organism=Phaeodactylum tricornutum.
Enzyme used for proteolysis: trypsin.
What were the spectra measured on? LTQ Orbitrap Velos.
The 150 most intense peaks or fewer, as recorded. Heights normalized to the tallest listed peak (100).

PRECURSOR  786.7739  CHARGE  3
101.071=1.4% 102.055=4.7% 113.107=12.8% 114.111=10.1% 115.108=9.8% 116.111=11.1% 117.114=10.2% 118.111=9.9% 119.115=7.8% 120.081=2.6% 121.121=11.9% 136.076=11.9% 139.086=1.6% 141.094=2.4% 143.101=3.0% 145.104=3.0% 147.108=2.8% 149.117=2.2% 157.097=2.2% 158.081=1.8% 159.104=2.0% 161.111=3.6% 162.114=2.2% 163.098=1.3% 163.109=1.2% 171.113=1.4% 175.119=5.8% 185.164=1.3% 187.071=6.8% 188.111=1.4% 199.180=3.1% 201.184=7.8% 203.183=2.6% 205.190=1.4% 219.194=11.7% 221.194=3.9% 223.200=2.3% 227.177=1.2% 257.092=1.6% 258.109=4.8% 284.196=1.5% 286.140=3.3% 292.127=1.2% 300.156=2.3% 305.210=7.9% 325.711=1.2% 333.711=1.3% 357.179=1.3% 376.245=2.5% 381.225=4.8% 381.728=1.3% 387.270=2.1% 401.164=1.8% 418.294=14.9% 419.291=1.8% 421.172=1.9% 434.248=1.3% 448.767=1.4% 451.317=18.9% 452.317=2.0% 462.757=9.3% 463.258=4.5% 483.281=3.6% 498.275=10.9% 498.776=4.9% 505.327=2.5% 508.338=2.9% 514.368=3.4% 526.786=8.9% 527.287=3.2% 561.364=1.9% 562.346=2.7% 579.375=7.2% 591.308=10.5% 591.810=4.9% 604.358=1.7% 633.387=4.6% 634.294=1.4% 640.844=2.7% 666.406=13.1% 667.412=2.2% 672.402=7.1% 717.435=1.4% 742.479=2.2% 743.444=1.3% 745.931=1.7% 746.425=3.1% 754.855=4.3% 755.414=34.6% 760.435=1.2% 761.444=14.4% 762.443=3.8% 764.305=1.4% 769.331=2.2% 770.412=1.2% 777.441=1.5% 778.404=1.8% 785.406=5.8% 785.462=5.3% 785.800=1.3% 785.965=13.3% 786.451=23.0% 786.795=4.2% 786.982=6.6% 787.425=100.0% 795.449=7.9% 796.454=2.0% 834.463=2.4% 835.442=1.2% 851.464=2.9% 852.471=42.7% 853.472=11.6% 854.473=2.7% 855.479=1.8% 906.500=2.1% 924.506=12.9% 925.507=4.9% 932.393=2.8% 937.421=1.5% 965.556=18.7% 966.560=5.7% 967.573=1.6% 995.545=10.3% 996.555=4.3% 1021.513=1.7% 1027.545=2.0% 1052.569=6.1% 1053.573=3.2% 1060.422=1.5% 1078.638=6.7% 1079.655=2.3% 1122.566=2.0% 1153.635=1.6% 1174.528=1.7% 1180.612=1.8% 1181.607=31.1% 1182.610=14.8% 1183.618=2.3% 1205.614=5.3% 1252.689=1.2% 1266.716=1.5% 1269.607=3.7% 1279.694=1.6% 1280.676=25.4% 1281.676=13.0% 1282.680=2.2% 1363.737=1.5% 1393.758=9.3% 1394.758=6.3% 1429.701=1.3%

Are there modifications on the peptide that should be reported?
Yes. Present: an iTRAQ 8-plex tag on the N-terminus and an iTRAQ 8-plex tag on K16.

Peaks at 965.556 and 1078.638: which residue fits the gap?
With a residue mass of 113.084, leucine or isoleucine (L/I) matches the gap of 113.082.

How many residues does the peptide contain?
Number of residues: 16.

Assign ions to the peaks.
451.32 (y1 +K(+304.21)), 579.38 (y2 +Q), 666.41 (y3 +S), 333.71 (y3^2), 795.45 (y4 +E), 852.47 (y5 +G), 965.56 (y6 +I), 483.28 (y6^2), 1078.64 (y7 +I), 418.29 (b1 +(+304.21)-I), 505.33 (b2 +S), 633.39 (b3 +Q), 761.44 (b4 +Q), 924.51 (b5 +Y), 995.55 (b6 +A), 1052.57 (b7 +G), 1181.61 (b8 +E), 1280.68 (b9 +V), 1393.76 (b10 +I), 561.36 (y2-H2O), 562.35 (y2-NH3), 777.44 (y4-H2O), 834.46 (y5-H2O), 835.44 (y5-NH3), 906.50 (b5-H2O), 1252.69 (a9), 171.11 (internal IG), 187.07 (internal GE), 199.18 (internal II-CO), 227.18 (internal II), 258.11 (internal AGE), 284.20 (internal IIG), 286.14 (internal GEV), 292.13 (internal QY), 300.16 (internal IGE), 357.18 (internal AGEV), 421.17 (internal YAGE), 101.07 (imm. Q), 102.06 (imm. E), 136.08 (imm. Y), 305.21 (whole tag), 113.11 (tag reporter), 114.11 (tag reporter), 115.11 (tag reporter), 116.11 (tag reporter), 117.11 (tag reporter), 118.11 (tag reporter), 119.12 (tag reporter), 121.12 (tag reporter), 452.32 (y1+i), 667.41 (y3+i), 762.44 (b4+i), 796.45 (y4+i), 853.47 (y5+i), 854.47 (y5+2i), 855.48 (y5+3i), 925.51 (b5+i), 966.56 (y6+i), 996.56 (b6+i), 1053.57 (b7+i), 1182.61 (b8+i), 1183.62 (b8+2i), 1281.68 (b9+i), 1282.68 (b9+2i), 1394.76 (b10+i)

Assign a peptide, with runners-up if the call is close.
1) (+304.21)-ISQQYAGEVIIGESQK(+304.21)	99%

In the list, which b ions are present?
b1, b2, b3, b4, b5, b6, b7, b8, b9 and b10.

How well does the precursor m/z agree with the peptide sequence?
Compared with the calculated m/z (786.7757), the error amounts to -2.3 ppm.

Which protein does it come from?
Uncharacterized protein ycf35 (ycf35, Q5D705), residues 84 to 99.